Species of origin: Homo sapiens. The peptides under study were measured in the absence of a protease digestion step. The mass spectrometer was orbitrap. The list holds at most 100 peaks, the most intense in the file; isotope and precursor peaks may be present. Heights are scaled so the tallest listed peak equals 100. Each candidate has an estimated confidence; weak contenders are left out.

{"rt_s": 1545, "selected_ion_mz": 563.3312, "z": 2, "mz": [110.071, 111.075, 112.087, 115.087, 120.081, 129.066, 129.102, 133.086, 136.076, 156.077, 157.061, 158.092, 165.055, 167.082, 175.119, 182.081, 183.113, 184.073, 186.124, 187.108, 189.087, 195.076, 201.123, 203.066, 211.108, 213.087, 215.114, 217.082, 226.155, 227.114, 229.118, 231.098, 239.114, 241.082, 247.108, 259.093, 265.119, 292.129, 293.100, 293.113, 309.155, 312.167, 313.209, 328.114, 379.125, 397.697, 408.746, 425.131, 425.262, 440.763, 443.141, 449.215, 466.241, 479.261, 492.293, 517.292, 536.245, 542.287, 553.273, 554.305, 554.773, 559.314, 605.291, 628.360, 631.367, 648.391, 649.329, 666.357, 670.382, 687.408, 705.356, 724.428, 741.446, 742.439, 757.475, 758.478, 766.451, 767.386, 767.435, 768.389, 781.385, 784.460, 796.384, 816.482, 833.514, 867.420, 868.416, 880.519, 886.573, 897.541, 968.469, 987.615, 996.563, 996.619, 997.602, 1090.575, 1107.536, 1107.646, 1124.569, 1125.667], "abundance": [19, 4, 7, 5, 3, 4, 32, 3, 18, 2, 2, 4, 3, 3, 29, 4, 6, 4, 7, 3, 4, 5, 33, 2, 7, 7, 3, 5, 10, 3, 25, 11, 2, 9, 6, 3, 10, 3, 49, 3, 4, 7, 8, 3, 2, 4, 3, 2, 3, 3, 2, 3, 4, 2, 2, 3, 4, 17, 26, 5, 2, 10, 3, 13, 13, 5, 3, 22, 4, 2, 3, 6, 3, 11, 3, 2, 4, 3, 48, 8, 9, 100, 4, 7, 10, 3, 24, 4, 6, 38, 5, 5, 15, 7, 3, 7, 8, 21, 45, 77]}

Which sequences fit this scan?
- EVLPKPRMR: 99%

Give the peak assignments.
R-NH3 immonium = 112.087 | y1-NH3 = 158.092 | y1 = 175.119 | a2 = 201.123 | b2-H2O = 211.108 | b2 = 229.118 | y7-NH3++ = 440.763 | y4-NH3 = 542.287 | y4 = 559.314 | y5-NH3 = 670.382 | y5 = 687.408 | y6-NH3 = 767.435 | y6 = 784.460 | y7-NH3 = 880.519 | y7 = 897.541 | y8 = 996.619
Apparently also in the isolation window: EESDLSRQY, charge 2, m/z 563.75; its peaks: y1 = 182.081 | b2 = 259.093 | y3 = 466.241 | y4 = 553.273 | y5 = 666.357 | y6 = 781.385 | y7 = 868.416